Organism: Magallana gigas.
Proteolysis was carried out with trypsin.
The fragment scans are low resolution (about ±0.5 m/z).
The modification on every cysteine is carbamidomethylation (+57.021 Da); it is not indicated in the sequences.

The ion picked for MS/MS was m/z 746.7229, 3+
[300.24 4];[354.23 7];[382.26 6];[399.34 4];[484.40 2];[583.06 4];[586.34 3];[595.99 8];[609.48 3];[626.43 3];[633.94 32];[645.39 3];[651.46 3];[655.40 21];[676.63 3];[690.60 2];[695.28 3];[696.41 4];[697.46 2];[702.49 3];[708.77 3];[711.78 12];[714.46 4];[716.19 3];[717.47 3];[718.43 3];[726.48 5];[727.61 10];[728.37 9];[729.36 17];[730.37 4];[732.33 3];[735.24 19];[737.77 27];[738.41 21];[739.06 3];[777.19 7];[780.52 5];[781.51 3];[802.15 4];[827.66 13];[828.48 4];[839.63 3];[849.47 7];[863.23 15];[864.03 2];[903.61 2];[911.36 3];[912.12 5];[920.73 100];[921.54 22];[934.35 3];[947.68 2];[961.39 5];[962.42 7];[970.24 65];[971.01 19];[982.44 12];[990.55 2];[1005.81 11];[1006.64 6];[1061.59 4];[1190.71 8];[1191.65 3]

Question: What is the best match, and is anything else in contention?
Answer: GGNAVDATVTTLLCTGLVNPHK [99%]

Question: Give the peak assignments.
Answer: {"626.43": "y11++", "727.61": "y13++", "827.66": "y15++", "863.23": "y16++", "920.73": "y17++", "970.24": "y18++", "1005.81": "y19++", "300.24": "b4+", "399.34": "b5+", "737.77": "b15++"}

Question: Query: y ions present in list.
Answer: y11, y13, y15, y16, y17, y18 and y19.

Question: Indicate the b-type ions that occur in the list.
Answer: b4, b5 and b15.